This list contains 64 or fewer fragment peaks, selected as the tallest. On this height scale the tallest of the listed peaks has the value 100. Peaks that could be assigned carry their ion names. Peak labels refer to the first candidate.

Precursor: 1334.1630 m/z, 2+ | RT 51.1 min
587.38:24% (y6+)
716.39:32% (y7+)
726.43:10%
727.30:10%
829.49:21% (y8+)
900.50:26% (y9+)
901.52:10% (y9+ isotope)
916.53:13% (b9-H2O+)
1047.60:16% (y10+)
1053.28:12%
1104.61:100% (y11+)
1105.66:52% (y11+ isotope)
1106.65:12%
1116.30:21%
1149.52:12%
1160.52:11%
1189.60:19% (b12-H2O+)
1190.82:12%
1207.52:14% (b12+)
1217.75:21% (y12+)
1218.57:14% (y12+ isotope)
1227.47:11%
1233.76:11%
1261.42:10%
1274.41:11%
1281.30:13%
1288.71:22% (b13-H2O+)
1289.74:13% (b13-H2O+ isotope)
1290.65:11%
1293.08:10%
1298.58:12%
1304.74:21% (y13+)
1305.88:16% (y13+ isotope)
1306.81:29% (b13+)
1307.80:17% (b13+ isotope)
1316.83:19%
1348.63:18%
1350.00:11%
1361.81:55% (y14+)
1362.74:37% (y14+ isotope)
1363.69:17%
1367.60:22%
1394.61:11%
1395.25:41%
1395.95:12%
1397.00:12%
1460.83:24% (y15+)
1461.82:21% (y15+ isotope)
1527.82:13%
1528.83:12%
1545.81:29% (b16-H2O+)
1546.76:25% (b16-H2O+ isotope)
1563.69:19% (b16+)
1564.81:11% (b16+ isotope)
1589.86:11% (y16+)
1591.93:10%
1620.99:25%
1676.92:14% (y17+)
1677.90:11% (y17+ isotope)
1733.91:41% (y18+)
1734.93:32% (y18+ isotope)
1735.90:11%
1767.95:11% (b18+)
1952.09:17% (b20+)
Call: SADFVVESVGSEVGSLGFAIEGPSQAK, 0.99
Monoisotopic mass: 2666.3075 Da
Mass error: +1.5 ppm
Matched intensity: 67%
Backbone bonds with an ion: 13 of 26
Residues whose order the peaks leave open: S1-V9, G22-K27

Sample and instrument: Sample species: Equus caballus. Proteolysis: trypsin. These spectra were measured on Orbitrap Fusion. Expect fragment mass errors of up to 0.5 m/z.